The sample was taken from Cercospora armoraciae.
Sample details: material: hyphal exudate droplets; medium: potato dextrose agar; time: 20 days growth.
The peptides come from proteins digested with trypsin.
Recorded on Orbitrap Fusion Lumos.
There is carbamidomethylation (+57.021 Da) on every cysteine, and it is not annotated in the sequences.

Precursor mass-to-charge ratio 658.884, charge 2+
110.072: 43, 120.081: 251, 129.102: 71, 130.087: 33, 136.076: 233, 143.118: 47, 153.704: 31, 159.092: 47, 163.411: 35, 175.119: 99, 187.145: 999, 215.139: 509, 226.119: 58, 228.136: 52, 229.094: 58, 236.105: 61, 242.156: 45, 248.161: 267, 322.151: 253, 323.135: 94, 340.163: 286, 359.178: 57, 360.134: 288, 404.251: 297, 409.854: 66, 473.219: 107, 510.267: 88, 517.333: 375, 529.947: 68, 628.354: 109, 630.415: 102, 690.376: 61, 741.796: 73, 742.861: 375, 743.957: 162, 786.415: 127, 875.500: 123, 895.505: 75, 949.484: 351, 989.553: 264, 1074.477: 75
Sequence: TLINNMIIGVTK
Probability: 99%
Modified residues: none; Intensity explained: 54%; Bonds covered: 7 of 11; Observed mass: 1315.753 Da; Residues the ladder does not order: T1-L2, N5-M6, G9-V10, T11-K12
Annotated peaks: y_1-H2O 129.10 | y_1-NH3 130.09 | a_2 187.15 | b_2 215.14 | int IN 228.14 | int NN 229.09 | y_2 248.16 | int NMI 359.18 | int NNM 360.13 | y_4 404.25 | int INNM 473.22 | y_5 517.33 | y_6 630.42 | y_8 875.50 | b_8-H2O 895.51 | y_9 989.55